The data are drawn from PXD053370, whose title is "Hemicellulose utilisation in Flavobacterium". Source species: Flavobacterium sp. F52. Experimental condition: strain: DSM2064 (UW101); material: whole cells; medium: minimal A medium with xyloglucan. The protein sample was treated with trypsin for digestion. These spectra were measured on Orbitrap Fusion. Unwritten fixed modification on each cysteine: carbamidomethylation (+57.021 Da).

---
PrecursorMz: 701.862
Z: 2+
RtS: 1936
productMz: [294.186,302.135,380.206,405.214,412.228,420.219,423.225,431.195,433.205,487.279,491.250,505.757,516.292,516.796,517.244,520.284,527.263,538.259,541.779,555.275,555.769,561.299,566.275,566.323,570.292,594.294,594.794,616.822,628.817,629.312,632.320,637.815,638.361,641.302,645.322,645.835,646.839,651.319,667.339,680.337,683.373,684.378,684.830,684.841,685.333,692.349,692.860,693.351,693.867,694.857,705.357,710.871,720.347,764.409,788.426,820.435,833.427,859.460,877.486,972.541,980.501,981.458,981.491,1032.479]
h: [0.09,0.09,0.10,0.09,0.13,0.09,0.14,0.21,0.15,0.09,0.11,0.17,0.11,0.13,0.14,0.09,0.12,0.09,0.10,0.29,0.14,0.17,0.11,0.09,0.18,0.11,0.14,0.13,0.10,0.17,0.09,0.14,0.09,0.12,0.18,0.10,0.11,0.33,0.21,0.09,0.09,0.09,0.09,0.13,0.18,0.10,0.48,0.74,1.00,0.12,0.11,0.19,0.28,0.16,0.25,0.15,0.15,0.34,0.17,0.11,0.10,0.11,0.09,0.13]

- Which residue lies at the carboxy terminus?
  Lysine, written K.

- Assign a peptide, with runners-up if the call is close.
  - KSGFYHLFEFK - very strong, 99%

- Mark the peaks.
  294.186 -> y2; 423.225 -> y3; 570.292 -> y4; 683.373 -> y5; 820.435 -> y6; 594.294 -> y9(2+); 637.815 -> y10(2+); 420.219 -> b4; 720.347 -> b6; 833.427 -> b7; 980.501 -> b8; 555.275 -> b9(2+); 628.817 -> b10(2+); 405.214 -> y3-18; 629.312 -> y10-17(2+); 692.349 -> a6; 692.860 -> precursor-18(2+); 693.351 -> precursor-17(2+); 527.263 -> internal HLFE; 594.794 -> y9(2+) M+1